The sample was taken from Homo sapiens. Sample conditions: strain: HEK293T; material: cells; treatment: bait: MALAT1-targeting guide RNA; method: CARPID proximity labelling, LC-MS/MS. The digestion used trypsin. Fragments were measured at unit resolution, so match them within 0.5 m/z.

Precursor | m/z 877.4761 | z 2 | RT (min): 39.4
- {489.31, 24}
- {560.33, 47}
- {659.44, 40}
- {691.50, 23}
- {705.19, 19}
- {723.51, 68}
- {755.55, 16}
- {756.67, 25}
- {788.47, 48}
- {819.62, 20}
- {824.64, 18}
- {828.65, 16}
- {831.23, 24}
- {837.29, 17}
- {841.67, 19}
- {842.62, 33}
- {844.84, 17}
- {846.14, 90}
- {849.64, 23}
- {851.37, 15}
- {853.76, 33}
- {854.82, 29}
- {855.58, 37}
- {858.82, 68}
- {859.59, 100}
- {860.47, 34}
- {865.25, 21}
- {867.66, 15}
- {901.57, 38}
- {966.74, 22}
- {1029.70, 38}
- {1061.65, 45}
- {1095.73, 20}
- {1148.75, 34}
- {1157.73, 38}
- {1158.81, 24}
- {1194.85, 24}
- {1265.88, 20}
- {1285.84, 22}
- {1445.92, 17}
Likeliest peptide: LEILQQQLQ[Deamidated]VANEAR
Assignment confidence: confident, 99%
Modified residues: deamidation on Q9; Molecular formula: C75H128N22O26; Theoretical neutral mass: 1752.9370 Da; Intensity explained: 34%; Bond coverage: 9 of 14; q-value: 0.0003; Neutral mass: 1752.938 Da
Annotated peaks: 489.31 y(4), 560.33 y(5), 659.44 y(6), 756.67 y(13)++, 788.47 y(7), 901.57 y(8), 966.74 b(8), 1029.70 y(9), 1095.73 b(9), 1157.73 y(10), 1158.81 y(10) M+1, 1194.85 b(10), 1265.88 b(11), 1285.84 y(11)